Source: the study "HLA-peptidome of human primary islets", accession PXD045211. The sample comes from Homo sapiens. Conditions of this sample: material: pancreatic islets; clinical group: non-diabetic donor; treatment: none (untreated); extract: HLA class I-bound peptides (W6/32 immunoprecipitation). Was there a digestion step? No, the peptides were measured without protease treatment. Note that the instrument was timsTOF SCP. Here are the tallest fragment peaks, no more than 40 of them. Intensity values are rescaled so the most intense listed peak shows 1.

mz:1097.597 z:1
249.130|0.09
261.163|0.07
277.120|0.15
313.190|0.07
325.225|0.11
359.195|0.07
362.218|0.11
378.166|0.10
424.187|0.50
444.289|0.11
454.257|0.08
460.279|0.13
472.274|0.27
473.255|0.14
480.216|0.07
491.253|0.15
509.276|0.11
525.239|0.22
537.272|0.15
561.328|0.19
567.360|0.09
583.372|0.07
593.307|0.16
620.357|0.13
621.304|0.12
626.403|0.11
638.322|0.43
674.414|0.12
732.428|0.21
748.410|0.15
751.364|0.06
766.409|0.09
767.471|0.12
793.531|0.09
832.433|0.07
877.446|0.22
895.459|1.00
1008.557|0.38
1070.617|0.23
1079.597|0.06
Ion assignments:
249.130	a2
261.163	FL internal
277.120	b2
359.195	TKE internal
424.187	b3
460.279	y4
472.274	LTKE internal
491.253	EFLT internal
509.276	a4
537.272	b4
561.328	y5
638.322	b5
674.414	y6
748.410	b6-18
766.409	b6
877.446	b7-18
895.459	b7
1008.557	b8
1079.597	p-18
Top hit: FEFLTKELA
Est. probability: 0.99
PTMs: none; Formula: C53H80N10O15; Matched intensity: 64%; Order taken from the database: F1-E2